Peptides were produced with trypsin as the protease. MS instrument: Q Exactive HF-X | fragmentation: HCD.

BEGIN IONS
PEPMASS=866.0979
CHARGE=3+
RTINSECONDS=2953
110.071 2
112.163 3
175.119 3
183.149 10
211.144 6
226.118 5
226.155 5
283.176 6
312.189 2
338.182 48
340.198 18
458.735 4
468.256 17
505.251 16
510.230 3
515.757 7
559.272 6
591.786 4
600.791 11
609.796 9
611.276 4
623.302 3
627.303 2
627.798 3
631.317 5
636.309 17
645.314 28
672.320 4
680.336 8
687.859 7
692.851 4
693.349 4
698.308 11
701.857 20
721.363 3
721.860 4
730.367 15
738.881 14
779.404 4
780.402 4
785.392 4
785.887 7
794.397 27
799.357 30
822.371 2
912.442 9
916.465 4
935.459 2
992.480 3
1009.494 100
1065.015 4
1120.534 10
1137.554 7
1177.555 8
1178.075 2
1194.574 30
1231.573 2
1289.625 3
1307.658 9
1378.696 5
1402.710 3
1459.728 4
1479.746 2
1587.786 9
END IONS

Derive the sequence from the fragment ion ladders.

The neutral mass is 2595.272 Da for the 3+ precursor at m/z 866.0979.

From a start of water plus a proton (19.018), the y ions read from the C-terminal end:
y1 175.119: +156.101 = R
y2 338.182: +163.063 = Y
y4 510.230: +172.048 = maybe D + G; order not shown
y5 611.276: +101.046 = T
y6 698.308: +87.032 = S
y7 799.357: +101.049 = T
y8 912.442: +113.085 = L/I
y9 1009.494: +97.052 = P
y10 1137.554: +128.060 = Q
y11 1194.574: +57.020 = G
y12 1307.658: +113.084 = L/I
y13 1378.696: +71.038 = A
y14 1479.746: +101.050 = T
From the final y ion to the full peptide (MH+): 1116.53 = residues not identified by this step

b series, read from the N-terminus, beginning at a proton (1.007):
b 340.198: +339.191 = residues not identified by this step
b 468.256: +128.058 = Q
b 680.336: +212.080 = maybe D + P; order not shown
b 779.404: +99.068 = V
b 916.465: +137.061 = H
b 1289.625: +373.160 = residues not identified by this step
b 1402.710: +113.085 = L/I
b 1459.728: +57.018 = G
b 1587.786: +128.058 = Q

From b 916.465, y 1479.746 and the neutral mass: 201.08 = maybe N + S; order not shown

These steps get as far as (339.191 Da)Q(212.080 Da)VH(201.08 Da)TALGQPLTST(172.048 Da)YR, leaving the gaps open. Any L could be I.

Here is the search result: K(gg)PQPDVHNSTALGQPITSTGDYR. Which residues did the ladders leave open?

- K(gg)P: calculated 339.191, observed 339.191
- PD: calculated 212.080, observed 212.080
- NS: calculated 201.075, observed 201.08
- GD: calculated 172.048, observed 172.048
Peptide mass: 2595.268 Da (calculated).

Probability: 95%
Peak labels: 175.119: y(1), 338.182: y(2), 510.230: y(4), 611.276: y(5), 698.308: y(6), 799.357: y(7), 912.442: y(8), 1009.494: y(9), 505.251: y(9) 2+, 1137.554: y(10), 1194.574: y(11), 1307.658: y(12), 1378.696: y(13), 1479.746: y(14), 1065.015: y(20) 2+, 340.198: b(2), 468.256: b(3), 680.336: b(5), 779.404: b(6), 916.465: b(7), 458.735: b(7) 2+, 515.757: b(8) 2+, 559.272: b(9) 2+, 609.796: b(10) 2+, 1289.625: b(11), 645.314: b(11) 2+, 1402.710: b(12), 701.857: b(12) 2+, 1459.728: b(13), 730.367: b(13) 2+, 1587.786: b(14), 794.397: b(14) 2+, 1120.534: y(10)-NH3, 226.118: b(3)-NH3 2+, 600.791: b(10)-H2O 2+, 636.309: b(11)-H2O 2+, 692.851: b(12)-H2O 2+, 693.349: b(12)-NH3 2+, 721.363: b(13)-H2O 2+, 721.860: b(13)-NH3 2+, 785.392: b(14)-H2O 2+, 785.887: b(14)-NH3 2+, 183.149: internal PI-CO, 211.144: internal PI, 312.189: internal PIT, 110.071: Imm-H